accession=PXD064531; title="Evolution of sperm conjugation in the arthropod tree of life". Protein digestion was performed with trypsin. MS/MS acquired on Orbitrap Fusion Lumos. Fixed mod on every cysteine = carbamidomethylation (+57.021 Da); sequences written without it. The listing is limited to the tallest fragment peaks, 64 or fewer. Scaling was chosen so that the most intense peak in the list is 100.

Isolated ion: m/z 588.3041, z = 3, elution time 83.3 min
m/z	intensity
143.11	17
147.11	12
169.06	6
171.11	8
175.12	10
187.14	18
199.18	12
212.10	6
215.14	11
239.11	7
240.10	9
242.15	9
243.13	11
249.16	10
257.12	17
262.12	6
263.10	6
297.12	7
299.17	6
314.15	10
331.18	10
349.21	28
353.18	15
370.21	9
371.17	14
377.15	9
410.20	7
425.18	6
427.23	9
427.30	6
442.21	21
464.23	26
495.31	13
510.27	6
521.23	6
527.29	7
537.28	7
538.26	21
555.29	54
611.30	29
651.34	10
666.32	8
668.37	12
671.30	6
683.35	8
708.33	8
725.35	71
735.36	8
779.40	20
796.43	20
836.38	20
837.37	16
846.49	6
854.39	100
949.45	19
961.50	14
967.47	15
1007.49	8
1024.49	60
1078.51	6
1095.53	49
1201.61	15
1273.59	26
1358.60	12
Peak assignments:
  147.11 y1 +K
  349.21 y3 +TT
  464.23 y4 +D
  611.30 y5 +F
  725.35 y6 +N
  854.39 y7 +E
  967.47 y8 +I
  1024.49 y9 +G
  1095.53 y10 +A
  314.15 b3 +GQQ
  442.21 b4 +Q
  555.29 b5 +L
  668.37 b6 +I
  796.43 b8 +AG
  836.38 y7-H2O
  1078.51 y10-NH3
  169.06 b2-NH3
  297.12 b3-NH3
  425.18 b4-NH3
  537.28 b5-H2O
  538.26 b5-NH3
  651.34 b6-NH3
  779.40 b8-NH3
  527.29 a5
  171.11 internal-GI
  215.14 internal-IE-CO
  242.15 internal-QL
  243.13 internal-IE
  257.12 internal-QQ
  262.12 internal-NF
  263.10 internal-FD
  370.21 internal-QQL
  377.15 internal-NFD
Best candidate: GQQQLIAGIENFDTTK - 99%
Formula: C76H123N21O27
Calculated monoisotopic mass: 1761.8897 Da
Precursor error: +0.4 ppm
Intensity explained: 68%
Bonds covered: 12 of 15
Neutral mass: 1761.890 Da